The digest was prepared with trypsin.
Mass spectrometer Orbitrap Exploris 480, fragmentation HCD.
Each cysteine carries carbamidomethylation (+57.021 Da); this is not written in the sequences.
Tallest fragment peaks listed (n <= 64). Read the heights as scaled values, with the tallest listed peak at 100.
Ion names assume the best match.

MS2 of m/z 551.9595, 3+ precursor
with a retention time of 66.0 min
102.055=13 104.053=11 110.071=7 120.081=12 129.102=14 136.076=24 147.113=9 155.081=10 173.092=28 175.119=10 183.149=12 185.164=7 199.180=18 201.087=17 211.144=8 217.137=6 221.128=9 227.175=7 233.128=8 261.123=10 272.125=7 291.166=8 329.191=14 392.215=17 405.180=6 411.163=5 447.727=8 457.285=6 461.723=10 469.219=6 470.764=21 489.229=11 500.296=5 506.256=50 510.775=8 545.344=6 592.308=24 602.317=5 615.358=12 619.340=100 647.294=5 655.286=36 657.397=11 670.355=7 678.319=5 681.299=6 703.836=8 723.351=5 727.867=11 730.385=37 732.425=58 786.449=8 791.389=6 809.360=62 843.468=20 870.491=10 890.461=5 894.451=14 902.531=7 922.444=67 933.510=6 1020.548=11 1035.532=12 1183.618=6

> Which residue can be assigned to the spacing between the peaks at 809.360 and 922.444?
Between the peaks lies a gap of 113.084, matching leucine or isoleucine (L/I), for which the residue mass is 113.084.

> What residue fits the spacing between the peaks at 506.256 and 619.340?
Peak-to-peak difference 113.084; matches leucine or isoleucine (L/I), residue mass 113.084.

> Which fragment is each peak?
y1 147.113, y3 291.166, y4 392.215, y5 506.256, y6 619.340, y7 732.425, y9 902.531, y10²⁺ 500.296, b4 469.219, b6 655.286, b8 809.360, b8²⁺ 405.180, b9 922.444, b9²⁺ 461.723, b10 1035.532, y1-H2O 129.102, y5-NH3 489.229, y6-NH3 602.317, a2 217.137, a9 894.451, int PG 155.081, int LI-CO 199.180, int LI 227.175, int SHGE 411.163, imm E 102.055, imm M 104.053, imm H 110.071

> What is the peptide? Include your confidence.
{"MLSHGEPGLIINTGSK": 0.99}
Likely co-fragmented peptide: AEDGVYSFETVKPGR (3+), giving y1 175.119, b2 201.087, y3 329.191, y4 457.285, y7 786.449, y8 933.510, y9 1020.548